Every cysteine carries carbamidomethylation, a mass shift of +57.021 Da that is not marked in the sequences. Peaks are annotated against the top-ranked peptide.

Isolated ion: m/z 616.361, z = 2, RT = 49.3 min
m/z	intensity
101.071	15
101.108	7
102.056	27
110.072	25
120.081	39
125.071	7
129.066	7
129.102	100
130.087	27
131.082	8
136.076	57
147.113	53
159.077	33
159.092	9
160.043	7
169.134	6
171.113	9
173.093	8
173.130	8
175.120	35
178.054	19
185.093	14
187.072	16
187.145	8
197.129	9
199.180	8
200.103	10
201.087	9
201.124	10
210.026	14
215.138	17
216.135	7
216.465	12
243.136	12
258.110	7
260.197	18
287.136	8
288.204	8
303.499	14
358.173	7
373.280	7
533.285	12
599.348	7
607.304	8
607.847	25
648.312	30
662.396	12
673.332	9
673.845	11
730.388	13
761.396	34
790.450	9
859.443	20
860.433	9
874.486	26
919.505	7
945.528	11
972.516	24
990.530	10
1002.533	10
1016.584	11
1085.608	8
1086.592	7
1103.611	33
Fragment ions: 147.113 y1 +K; 260.197 y2 +I; 373.280 y3 +L; 945.528 y8; 1016.584 y9 +A; 1103.611 y10 +S; 216.135 b2 +KS; 599.348 b6; 730.388 b7 +M; 859.443 b8 +E; 972.516 b9 +L; 1085.608 b10 +I; 129.102 y1-H2O; 130.087 y1-NH3; 1086.592 y10-NH3; 101.108 a1; 607.847 parent-NH3 2+; 358.173 internal SAAQ; 101.071 Q immonium; 102.056 E immonium
Candidate peptides:
  KSAAQLMELIK (99%)
Monoisotopic mass: 1230.7006 Da
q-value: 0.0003
Residues whose order the peaks leave open: A4-L6

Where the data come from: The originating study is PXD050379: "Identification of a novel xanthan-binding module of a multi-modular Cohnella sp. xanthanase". The sample was taken from Cohnella sp. A xanthan-degrading Cohnella sp. isolate from spoiled food thickener was grown on LB, glucose mineral medium or xanthan mineral medium. Culture supernatant secretomes (three biological replicates per medium) were compared by label-free proteomics to find xanthan-induced enzymes, leading to the xanthanase CspXan9 and its novel CBM66 xanthan-binding module. Sample details: strain: 56 VKM B-36720; genome: JAZDQE000000000; material: culture supernatant (secretome); extract: in-gel tryptic digest. The sample was digested using trypsin. Instrument: Q Exactive HF; fragmentation: HCD.